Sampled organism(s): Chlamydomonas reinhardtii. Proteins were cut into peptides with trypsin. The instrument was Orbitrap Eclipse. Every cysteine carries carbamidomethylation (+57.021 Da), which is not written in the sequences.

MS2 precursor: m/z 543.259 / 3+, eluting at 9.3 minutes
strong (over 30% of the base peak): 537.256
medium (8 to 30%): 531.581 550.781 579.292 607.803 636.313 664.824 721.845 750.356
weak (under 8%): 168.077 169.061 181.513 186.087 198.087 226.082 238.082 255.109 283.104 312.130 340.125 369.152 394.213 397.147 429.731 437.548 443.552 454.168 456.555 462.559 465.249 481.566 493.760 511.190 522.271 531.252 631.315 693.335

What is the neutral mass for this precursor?
1626.755 Da. Working: subtract the proton mass 1.00728 from the m/z, then multiply by 3.

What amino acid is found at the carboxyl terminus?
That is arginine (R).

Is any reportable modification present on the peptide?
No, there is none to report.

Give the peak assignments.
y7 631.315 | y8^2 +R 394.213 | y9^2 +A 429.731 | y10^2 +A 465.249 | y11^2 +G 493.760 | y12^2 +G 522.271 | y13^2 +G 550.781 | y14^2 +G 579.292 | y15^2 +G 607.803 | y16^2 +G 636.313 | y17^2 +G 664.824 | y18^2 +G 693.335 | y18^3 462.559 | y19^2 +G 721.845 | y19^3 481.566 | y20^2 +G 750.356 | b2 +QG 186.087 | b2-H2O 168.077 | b2-NH3 169.061 | b3-NH3 226.082 | b4-NH3 283.104 | b5-NH3 340.125 | b6-NH3 397.147 | b7-NH3 454.168 | b8-NH3 511.190 | precursor-H2O^3 537.256

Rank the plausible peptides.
{"QGGGGGGGGGGAARPGSSAGR": "high, 99%"}